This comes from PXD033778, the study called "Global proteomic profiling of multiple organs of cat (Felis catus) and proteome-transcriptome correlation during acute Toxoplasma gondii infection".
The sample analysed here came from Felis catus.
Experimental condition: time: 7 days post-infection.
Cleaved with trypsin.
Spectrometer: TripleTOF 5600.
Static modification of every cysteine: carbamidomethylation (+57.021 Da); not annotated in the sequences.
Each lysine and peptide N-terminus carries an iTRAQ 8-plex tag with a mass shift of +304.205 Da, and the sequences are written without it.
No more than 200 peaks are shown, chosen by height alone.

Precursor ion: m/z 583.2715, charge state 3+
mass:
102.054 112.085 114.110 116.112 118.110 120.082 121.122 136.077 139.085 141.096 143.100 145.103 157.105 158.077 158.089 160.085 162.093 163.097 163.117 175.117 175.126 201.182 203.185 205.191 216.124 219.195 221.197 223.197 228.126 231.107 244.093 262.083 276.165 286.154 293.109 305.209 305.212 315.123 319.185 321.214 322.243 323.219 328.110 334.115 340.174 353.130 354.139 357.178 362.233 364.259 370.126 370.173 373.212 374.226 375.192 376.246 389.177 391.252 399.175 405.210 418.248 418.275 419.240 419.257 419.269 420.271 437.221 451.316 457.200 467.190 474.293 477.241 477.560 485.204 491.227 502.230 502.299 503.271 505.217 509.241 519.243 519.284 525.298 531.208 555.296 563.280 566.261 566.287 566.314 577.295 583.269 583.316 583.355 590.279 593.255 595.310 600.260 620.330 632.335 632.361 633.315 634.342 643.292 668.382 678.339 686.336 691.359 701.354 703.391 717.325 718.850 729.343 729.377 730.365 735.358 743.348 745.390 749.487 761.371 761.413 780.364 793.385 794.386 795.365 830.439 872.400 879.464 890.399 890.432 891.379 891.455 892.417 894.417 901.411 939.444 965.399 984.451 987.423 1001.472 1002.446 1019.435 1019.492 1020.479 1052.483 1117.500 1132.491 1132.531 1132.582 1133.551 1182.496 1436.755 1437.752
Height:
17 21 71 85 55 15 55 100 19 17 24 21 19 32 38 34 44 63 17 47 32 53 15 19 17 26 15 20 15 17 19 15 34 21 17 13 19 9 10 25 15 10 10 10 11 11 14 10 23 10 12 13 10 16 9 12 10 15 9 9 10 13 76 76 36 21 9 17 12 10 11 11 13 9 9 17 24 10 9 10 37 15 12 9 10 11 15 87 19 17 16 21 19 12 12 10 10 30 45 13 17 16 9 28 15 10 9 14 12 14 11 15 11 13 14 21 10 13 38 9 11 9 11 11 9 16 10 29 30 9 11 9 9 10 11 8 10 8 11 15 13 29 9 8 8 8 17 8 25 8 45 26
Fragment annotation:
136.08,immonium Y
566.29,b2
116.11,tag reporter
419.26,b1
114.11,tag reporter
118.11,tag reporter
121.12,tag reporter
175.12,y1
632.34,y5
158.09,y1-NH3
761.37,y6
519.24,y4
276.17,y2
890.43,y7
112.09,immonium R-NH3
305.21,tag ion
102.05,immonium E
502.23,y4-NH3
872.40,y7-H2O
583.27,prec^3
729.34,b3
1002.45,y8-NH3
391.25,a1
701.35,a3
1001.47,y8-H2O
405.21,y3
1052.48,b6-CH4SO
987.42,b5
1182.50,y9
Peptide: NM[+15.9949]YEEEINETR
Estimated confidence: 0.99
PTMs: oxidation on M2 | Chemical formula: C65[13C]7H114N19[15N]O28S | Backbone bonds with an ion: 10 of 10 | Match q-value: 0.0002 | From protein: Lamin B1 (LMNB1, A0ABI7YMP2) | Organism: Felis catus | Measured neutral mass: 1746.793 Da | Order not shown by the fragments: none